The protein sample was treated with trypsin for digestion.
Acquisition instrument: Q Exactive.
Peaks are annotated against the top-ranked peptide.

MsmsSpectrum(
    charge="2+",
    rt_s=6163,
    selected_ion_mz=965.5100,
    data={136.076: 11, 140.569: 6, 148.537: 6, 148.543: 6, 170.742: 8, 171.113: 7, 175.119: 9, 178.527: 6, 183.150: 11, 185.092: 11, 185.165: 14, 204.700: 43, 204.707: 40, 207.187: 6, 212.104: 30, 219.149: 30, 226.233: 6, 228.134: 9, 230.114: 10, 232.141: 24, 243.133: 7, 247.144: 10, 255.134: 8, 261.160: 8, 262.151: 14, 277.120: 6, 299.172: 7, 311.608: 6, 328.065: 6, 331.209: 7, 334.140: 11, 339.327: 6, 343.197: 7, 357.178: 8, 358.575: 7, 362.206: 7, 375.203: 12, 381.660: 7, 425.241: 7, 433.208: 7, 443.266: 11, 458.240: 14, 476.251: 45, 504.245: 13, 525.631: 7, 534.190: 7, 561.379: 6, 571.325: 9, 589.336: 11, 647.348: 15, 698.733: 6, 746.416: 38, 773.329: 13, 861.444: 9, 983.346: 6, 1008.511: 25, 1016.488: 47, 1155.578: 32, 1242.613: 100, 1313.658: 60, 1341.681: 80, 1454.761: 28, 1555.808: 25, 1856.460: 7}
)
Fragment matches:
| m/z | ion |
|---|---|
| 1242.613 | y11 |
| 1341.681 | y12 |
| 476.251 | b4 |
| 746.416 | y7 |
| 1155.578 | y10 |
| 219.149 | a2 |
| 212.104 | internal-QT-H2O |
| 1454.761 | y13 |
| 1008.511 | y9 |
| 1555.808 | y14 |
| 232.141 | y2 |
| 647.348 | y6 |
| 458.240 | b4-H2O |
| 375.203 | b3 |
| 589.336 | b5 |
| 230.114 | internal-QT |
| 247.144 | b2 |
| 175.119 | y1 |
| 571.325 | b5-H2O |
| 228.134 | internal-VQ |
| 861.444 | y8 |
| 343.197 | internal-QTL |
| 331.209 | y3 |
Candidate peptides:
* FVQTLVSFFDVSQTVGR (99%)
Modified residues: none
Precursor mass error: +3.0 ppm
Share of listed intensity explained: 54%
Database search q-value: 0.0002